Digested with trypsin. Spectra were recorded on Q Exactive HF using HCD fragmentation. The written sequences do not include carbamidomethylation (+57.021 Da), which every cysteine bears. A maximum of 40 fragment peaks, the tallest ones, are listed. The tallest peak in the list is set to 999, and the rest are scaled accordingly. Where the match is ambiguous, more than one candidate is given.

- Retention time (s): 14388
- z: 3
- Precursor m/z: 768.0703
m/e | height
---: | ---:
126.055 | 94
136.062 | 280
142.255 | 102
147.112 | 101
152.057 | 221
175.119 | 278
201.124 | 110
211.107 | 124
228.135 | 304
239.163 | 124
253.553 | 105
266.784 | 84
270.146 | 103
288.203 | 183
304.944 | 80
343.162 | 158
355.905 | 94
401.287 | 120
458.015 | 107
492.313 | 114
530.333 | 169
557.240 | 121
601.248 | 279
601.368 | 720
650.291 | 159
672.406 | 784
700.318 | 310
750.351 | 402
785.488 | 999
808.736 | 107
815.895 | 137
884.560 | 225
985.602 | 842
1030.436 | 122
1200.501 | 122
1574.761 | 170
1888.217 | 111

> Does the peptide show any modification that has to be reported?
Nope.

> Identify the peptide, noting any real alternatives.
#1 VQDEEVGDGTTSVTVLAAELLR, confident

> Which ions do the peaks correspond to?
175.119	y_1+
288.203	y_2+
401.287	y_3+
530.333	y_4+
601.368	y_5+
672.406	y_6+
785.488	y_7+
884.560	y_8+
985.602	y_9+
228.135	b_2+
343.162	b_3+
601.248	b_5+
700.318	b_6+
1030.436	b_10+
211.107	b_2-NH3+
1200.501	b_12-H2O+
201.124	internal-VT

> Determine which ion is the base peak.
m/z 785.488 is identified as y_7+, representing the last 7 residues (LAAELLR), charge 1+.

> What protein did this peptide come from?
T-complex protein 1 subunit beta (Q2F6C2), residues 89 to 110.